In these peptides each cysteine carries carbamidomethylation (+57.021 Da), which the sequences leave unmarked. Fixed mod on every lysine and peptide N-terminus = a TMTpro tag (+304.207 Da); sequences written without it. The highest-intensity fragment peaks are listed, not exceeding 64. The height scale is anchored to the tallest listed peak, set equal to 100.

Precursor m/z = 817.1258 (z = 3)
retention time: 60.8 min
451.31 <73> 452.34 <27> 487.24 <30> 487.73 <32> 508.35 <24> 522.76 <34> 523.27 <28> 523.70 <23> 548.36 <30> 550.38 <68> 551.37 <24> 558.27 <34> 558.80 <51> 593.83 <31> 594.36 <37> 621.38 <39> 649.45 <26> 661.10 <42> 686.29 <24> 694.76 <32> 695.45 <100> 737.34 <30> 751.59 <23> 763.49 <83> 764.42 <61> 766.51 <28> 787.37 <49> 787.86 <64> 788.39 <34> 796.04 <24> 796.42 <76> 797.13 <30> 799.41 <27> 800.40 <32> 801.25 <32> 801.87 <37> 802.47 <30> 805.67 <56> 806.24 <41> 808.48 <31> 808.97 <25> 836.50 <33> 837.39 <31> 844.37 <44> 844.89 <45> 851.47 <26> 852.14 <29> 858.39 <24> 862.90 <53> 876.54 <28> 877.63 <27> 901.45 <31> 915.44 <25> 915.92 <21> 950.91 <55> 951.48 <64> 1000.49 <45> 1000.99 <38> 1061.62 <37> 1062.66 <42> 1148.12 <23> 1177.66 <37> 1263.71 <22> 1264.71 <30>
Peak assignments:
mz,ion
451.31,y1
550.38,y2
649.45,y3
763.49,y4
876.54,y5
1061.62,y7
1263.71,y9
836.50,b5
487.24,b6^2+
522.76,b7^2+
558.27,b8^2+
593.83,b9^2+
694.76,b11^2+
787.86,b13^2+
844.37,b14^2+
901.45,b15^2+
950.91,b16^2+
1000.49,b17^2+
452.34,y1 isotope
551.37,y2 isotope
Best match: GYTPLHAAASN(deam)GQINVVK (high, 90%)
PTMs: deamidation on N11; Molecular formula: C97[13C]14H179N25[15N]4O32; Mass error: -2.7 ppm; Backbone bonds with an ion: 11 of 17; Protein match: Serine/threonine-protein phosphatase 6 regulatory ankyrin repeat subunit B (ANKRD44, Q8N8A2); Species: Homo sapiens; Order taken from the database: G1-L5, S10-N11, G12-Q13

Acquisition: The sample analysed here came from Homo sapiens. Recorded for this sample: strain: Ramos; material: cells; extract: streptavidin enrichment of probe-labelled proteins (protein-directed ABPP); method: TMT multiplex, MS3, Orbitrap; multiplexed conditions: DMSO or competitors FWG-1A, FWG-1B, FWG-2A, FWG-2B (50 µM, 3 h) followed by alkyne probes FWG-3A, FWG-3B, FWG-4A, FWG-4B (10 µM, 1 h); fraction: 08. Enzyme: trypsin. MS/MS fragmentation: CID. Fragment masses are of low resolution, good to about 0.5 m/z.